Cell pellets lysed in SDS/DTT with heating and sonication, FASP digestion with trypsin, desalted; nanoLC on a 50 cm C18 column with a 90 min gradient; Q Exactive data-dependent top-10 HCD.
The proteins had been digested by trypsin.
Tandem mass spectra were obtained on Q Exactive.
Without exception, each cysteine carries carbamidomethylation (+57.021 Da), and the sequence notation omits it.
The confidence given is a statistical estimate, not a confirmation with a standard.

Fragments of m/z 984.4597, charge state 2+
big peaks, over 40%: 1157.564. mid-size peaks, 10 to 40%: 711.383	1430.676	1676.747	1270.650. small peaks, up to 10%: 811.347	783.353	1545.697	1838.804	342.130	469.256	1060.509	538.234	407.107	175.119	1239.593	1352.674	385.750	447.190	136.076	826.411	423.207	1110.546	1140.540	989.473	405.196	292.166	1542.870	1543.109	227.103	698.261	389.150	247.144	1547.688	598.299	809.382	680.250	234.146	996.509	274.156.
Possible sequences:
1) KYMDCLPAYDLEFFR (very high)
Modifications: only the fixed ones | Elemental formula: C91H130N20O25S2 | Calculated monoisotopic mass: 1966.8957 Da | Mass error: +4.6 ppm | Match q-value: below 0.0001 | Stretches of unproven order: K1-Y2
Annotated peaks:
Y immonium 136.076
y1 175.119
b2-H2O 274.156
b2 292.166
internal DCL 389.150
b3-H2O 405.196
internal MDC 407.107
b3 423.207
internal PAYD 447.190
y3 469.256
b4 538.234
y4 598.299
b5-H2O 680.250
b5 698.261
y5 711.383
a6 783.353
y6-NH3 809.382
b6 811.347
y6 826.411
y7 989.473
y8 1060.509
y9-NH3 1140.540
y9 1157.564
y10 1270.650
y11 1430.676
y12 1545.697
y13 1676.747